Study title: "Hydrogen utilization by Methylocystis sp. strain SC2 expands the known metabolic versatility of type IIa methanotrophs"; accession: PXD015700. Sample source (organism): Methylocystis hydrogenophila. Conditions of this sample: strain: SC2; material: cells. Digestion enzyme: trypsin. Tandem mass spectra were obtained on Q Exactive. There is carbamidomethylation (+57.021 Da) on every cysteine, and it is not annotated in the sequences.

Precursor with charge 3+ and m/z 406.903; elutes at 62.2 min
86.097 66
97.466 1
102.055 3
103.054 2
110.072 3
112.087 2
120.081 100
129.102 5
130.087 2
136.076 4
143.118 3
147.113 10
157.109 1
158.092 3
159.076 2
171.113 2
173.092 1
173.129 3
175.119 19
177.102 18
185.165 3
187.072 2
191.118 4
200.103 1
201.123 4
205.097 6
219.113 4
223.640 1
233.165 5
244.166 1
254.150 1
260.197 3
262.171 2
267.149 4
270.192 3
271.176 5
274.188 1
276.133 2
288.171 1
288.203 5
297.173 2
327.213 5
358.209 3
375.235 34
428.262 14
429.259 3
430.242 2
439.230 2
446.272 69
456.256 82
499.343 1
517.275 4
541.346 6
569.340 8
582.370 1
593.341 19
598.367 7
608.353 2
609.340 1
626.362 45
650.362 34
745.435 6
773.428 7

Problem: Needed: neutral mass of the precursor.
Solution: The value is 1217.687 Da, the product of (m/z − 1.00728) and 3.

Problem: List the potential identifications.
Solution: {"RIGEIGFASLR": 0.99}

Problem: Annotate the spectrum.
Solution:
y1	175.119
y2	288.203
y3	375.235
y4	446.272
y4^2	223.640
y5	593.341
y5^2	297.173
y6	650.362
b2	270.192
b3	327.213
b4	456.256
b5	569.340
b6	626.362
b7	773.428
y1-H2O	157.109
y1-NH3	158.092
y2-NH3	271.176
y3-NH3	358.209
y4-H2O	428.262
y5-H2O^2	288.171
y7-H2O	745.435
b4-NH3	439.230
b6-H2O	608.353
b6-NH3	609.340
a5	541.346
a6	598.367
internal-IG-CO	143.118
internal-AS	159.076
internal-IG	171.113
internal-SL-CO	173.129
internal-GF-CO	177.102
internal-GE	187.072
internal-FA-CO	191.118
internal-SL	201.123
internal-GF	205.097
internal-FA	219.113
internal-GFA	276.133
L/I immonium	86.097
E immonium	102.055
R-NH3 immonium	112.087
F immonium	120.081

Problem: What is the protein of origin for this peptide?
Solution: 4-hydroxy-tetrahydrodipicolinate reductase (dapB, A0ABX6EC83, Methylocystis rosea), residues 197 to 207.

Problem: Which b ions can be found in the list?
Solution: b2, b3, b4, b5, b6 and b7.

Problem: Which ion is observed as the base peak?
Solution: What appears at m/z 120.081 is F immonium, namely the immonium ion of phenylalanine.

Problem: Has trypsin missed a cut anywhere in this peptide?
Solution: 1 missed, following R1.